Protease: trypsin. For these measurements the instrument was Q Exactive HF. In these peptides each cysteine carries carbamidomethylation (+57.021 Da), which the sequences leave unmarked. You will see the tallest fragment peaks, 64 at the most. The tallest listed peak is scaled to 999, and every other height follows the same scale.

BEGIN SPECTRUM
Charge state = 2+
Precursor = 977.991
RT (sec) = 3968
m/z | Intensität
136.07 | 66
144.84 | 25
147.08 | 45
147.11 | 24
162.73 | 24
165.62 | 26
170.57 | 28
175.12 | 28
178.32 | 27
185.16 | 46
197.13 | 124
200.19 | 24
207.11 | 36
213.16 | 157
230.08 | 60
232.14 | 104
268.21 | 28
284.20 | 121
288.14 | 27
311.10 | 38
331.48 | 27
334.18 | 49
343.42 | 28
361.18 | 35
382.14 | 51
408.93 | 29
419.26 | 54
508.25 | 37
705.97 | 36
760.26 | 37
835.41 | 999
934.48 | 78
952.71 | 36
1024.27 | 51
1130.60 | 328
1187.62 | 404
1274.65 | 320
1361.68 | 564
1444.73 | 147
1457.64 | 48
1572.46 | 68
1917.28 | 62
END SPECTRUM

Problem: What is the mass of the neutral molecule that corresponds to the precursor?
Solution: Subtract 1.00728 from the m/z and multiply the result by 2: 1953.967 Da.

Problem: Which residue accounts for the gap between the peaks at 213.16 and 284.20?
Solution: Measured gap 71.04 versus residue mass 71.04: a match to alanine (A).

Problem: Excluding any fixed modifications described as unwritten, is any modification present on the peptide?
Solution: Yes. The peptide carries the following: oxidation on M5.

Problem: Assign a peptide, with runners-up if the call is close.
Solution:
#1 LVAYM[Oxidation]SSGPVVPMVFEGR	0.99

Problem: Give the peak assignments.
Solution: 136.07 immonium Y; 175.12 y1; 185.16 a2; 197.13 PV internal; 213.16 b2; 232.14 y2; 284.20 b3; 311.10 YM[Oxidation] internal; 334.18 VAY internal; 361.18 y3; 382.14 AYM[Oxidation] internal; 508.25 y4; 835.41 y7; 934.48 y8; 1130.60 y10; 1187.62 y11; 1274.65 y12; 1361.68 y13; 1444.73 y14-64

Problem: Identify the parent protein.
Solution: Nucleoside diphosphate kinase (Smp_092750, A0A3Q0KJ78), residues 55 to 72.

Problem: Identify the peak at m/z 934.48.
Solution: The ion y8 accounts for m/z 934.48: the last 8 residues (VPMVFEGR), charge 1+.